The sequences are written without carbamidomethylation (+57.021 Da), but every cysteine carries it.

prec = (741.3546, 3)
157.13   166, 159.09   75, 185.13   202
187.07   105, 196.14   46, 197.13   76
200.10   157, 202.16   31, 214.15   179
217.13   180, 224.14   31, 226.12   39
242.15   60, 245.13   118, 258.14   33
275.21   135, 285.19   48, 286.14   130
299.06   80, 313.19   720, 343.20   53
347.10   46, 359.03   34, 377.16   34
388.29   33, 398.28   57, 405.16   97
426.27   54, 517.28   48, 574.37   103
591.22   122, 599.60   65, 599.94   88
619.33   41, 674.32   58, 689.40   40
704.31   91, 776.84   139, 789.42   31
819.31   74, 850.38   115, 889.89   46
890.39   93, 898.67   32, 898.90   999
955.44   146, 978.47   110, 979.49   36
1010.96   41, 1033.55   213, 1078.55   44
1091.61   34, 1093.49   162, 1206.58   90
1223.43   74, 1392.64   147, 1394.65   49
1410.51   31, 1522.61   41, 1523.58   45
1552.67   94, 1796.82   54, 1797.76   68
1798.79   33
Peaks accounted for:
157.13	a2
159.09	imm(W)
185.13	b2
187.07	int(GE)
200.10	int(AQ)
214.15	int(QI-28)
217.13	int(PF-28)
242.15	int(QI)
245.13	int(PF)
275.21	y2
285.19	a3
313.19	b3
347.10	int(CGE)
388.29	y3
398.28	a4
405.16	int(PFC)
426.27	b4
574.37	y4
591.22	int(PFCGE)
689.40	y5
704.31	int(PFCGEI)
776.84	y12(2+)
850.38	y13(2+)
889.89	y14-18(2+)
890.39	y14-17(2+)
898.90	y14(2+)
955.44	y15(2+)
978.47	y7
1010.96	y16-17(2+)
1093.49	y8
1206.58	y9
1392.64	y11
1552.67	y12
Potential peptides:
* IAQIPFCGEIDCEDWIKK, very strong
PTMs: only the fixed ones
Molecular formula: C99H152N24O30S2
Monoisotopic mass: 2221.0548 Da
Error: -5.8 ppm
Neutral mass: 2221.042 Da

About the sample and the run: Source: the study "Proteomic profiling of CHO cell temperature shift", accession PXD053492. Sample species: Cricetulus griseus. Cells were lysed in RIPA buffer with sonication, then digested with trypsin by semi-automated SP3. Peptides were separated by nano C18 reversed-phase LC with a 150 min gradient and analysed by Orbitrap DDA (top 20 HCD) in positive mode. Conditions of this sample: strain: CHO-K1 (monoclonal antibody producing); material: cells; medium: SFM-II; treatment: temperature shift to 31 °C. Digested with trypsin. Setup: Orbitrap Eclipse, HCD.